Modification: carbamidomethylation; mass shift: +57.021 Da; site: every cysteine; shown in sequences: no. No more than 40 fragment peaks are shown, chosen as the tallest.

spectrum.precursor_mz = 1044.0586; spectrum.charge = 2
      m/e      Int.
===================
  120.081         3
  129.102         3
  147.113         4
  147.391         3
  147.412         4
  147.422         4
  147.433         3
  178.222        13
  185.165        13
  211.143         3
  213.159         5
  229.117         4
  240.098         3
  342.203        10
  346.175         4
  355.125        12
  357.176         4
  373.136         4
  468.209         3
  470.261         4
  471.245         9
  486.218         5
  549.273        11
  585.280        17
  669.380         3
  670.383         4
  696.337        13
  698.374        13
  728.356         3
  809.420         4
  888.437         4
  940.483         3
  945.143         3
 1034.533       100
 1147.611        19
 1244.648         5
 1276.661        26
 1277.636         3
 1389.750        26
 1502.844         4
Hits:
1. LVEQDIIEIPQLFCLEK - 0.99
Modified residues: only the fixed ones | Molecular formula: C95H155N21O29S | Intensity explained: 85% | Bond coverage: 12 of 16 | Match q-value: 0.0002 | Precursor neutral mass: 2086.103 Da | Cleavage: one end was not made by the enzyme
Marked peaks:
120.081	imm. F
129.102	y1-H2O
147.113	y1
185.165	a2
211.143	internal-IP
213.159	b2
229.117	internal-VE
342.203	b3
355.125	internal-EQD-H2O
357.176	internal-VEQ
373.136	internal-EQD
470.261	b4
471.245	internal-DIIE
486.218	internal-EQDI
549.273	y4
585.280	b5
670.383	a6
696.337	y5
698.374	b6
809.420	y6
940.483	b8
1034.533	y8
1147.611	y9
1276.661	y10
1389.750	y11
1502.844	y12

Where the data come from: Experimental condition: run type: standard; material: synthetic tryptic peptide pool. Instrument and fragmentation method: Orbitrap Fusion ETD, HCD. These are synthetic peptides, not a digest.